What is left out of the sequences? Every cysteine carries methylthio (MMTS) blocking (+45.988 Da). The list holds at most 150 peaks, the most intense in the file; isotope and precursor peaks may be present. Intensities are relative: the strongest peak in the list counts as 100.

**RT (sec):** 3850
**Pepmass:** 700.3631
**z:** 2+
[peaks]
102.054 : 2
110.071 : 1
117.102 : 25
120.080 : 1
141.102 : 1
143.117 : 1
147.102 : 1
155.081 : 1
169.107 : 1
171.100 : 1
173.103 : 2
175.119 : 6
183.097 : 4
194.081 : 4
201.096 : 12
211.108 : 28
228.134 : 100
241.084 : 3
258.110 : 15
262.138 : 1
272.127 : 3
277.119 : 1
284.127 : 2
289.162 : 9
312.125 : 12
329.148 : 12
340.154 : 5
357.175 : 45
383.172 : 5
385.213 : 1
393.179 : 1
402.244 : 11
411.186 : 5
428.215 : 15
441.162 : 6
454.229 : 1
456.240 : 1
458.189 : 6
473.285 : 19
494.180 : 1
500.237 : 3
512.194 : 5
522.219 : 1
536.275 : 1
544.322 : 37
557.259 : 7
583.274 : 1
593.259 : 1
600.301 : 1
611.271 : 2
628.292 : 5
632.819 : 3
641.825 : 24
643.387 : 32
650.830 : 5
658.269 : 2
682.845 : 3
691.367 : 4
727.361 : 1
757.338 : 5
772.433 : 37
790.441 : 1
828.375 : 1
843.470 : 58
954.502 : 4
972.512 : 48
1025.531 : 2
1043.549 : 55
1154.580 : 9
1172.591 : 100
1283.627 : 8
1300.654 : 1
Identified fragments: 102.05 imm. E, 175.12 y1, 211.11 b2-17, 228.13 b2, 258.11 QE internal, 272.13 AEA internal, 289.16 y2, 329.15 QEA internal, 340.15 b3-17, 357.18 b3, 402.24 y3, 411.19 b4-17, 428.22 b4, 458.19 QEAE internal, 473.29 y4, 544.32 y5, 557.26 b5, 600.30 a6, 611.27 b6-17, 628.29 b6, 641.83 y12-18^2, 643.39 y6, 650.83 y12^2, 757.34 b7, 772.43 y7, 843.47 y8, 954.50 y9-18, 972.51 y9, 1025.53 y10-18, 1043.55 y10, 1154.58 y11-18, 1172.59 y11, 1283.63 y12-17, 1300.65 y12
Interpretation: VQEAEAEVAALNR
Certainty: 0.99
Modifications: none
Formula: C58H98N18O22
Calculated mass: 1398.7103 Da
Matched intensity: 86%
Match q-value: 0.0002
Taxon: Heligmosomoides polygyrus
Neutral mass: 1398.712 Da
Residues the ladder does not order: none

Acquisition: Taxon: Heligmosomoides polygyrus bakeri. L4 larvae collected 6 days post infection, cultured in vitro by sex; excretory-secretory proteins trypsin digested; LC-MS/MS on LTQ Orbitrap Elite (HCD); Mascot search against NCBInr Nematoda. Sample details: material: excretory-secretory products; time: L4 stage (6 days post infection). Proteolysis was carried out with trypsin. Data were collected on LTQ Orbitrap Elite.